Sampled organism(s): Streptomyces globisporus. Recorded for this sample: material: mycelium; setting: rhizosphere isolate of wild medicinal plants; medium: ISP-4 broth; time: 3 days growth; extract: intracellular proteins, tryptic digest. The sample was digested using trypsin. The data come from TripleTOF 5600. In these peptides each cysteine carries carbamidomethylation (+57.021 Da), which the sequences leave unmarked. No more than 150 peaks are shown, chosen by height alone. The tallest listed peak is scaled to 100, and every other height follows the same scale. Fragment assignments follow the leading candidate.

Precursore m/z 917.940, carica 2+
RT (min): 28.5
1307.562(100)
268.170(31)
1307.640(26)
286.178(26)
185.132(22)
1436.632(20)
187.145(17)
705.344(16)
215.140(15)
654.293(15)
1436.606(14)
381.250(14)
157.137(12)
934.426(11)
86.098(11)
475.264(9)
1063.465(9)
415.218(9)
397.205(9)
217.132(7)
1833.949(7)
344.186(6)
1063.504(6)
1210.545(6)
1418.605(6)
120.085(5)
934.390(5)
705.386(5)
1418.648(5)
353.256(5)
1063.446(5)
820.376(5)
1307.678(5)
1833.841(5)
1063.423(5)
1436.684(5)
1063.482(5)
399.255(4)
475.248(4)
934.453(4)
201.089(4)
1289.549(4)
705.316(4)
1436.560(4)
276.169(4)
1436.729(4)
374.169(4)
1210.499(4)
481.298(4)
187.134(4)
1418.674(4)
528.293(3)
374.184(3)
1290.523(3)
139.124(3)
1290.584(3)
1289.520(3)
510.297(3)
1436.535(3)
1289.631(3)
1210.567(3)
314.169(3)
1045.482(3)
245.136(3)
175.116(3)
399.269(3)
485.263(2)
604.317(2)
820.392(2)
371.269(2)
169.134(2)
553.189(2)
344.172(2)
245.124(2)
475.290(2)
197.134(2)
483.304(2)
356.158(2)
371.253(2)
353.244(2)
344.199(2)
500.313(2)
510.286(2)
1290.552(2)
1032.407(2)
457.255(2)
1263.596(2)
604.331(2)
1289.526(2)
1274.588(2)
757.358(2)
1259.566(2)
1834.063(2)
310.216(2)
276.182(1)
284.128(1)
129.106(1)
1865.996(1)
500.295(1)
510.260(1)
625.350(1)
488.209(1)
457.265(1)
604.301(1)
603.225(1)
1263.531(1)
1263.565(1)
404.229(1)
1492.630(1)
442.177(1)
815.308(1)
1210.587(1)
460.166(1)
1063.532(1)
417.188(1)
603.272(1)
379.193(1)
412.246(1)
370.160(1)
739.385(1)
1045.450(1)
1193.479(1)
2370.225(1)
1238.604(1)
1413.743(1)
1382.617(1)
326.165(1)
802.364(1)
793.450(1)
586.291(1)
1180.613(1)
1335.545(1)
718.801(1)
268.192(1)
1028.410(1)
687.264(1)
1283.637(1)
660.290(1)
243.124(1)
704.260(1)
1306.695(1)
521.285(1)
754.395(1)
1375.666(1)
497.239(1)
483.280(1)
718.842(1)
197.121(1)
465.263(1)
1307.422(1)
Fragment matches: 86.098: imm. L/I, 175.116: y1, 185.132: b2, 187.145: int. IT-CO, 215.140: int. IT, 268.170: b3-H2O, 276.169: y2, 286.178: b3, 356.158: int. EPF-H2O, 374.169: int. EPF, 381.250: b4-H2O, 399.255: b4, 404.229: y3, 457.255: y4-H2O, 457.265: int. ITIE, 460.166: int. ENDT, 475.264: y4, 488.209: int. PFEN, 510.297: b5-H2O, 528.293: b5, 586.291: y5-H2O, 604.301: y5, 625.350: b6, 654.293: y11^2, 705.344: y6, 802.364: y7-H2O, 820.376: y7, 934.426: y8, 1045.450: y9-H2O, 1063.465: y9, 1210.545: y10, 1289.549: y11-H2O, 1290.552: y11-H2O+i, 1290.584: y11-NH3, 1307.562: y11, 1418.605: y12-H2O, 1436.632: y12
ID: AITIEPFENDTEAQTR
How sure: 0.99
Not ruled out: none close
Molecular formula: C78H123N21O30; Backbone bonds with an ion: 14 of 15; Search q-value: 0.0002; Protein: ABC transporter, substrate-binding protein (Cluster 3, basic aa/glutamine/opines) (SGL43_00543, A0ABN8UTH2); Order not shown by the fragments: A1-I2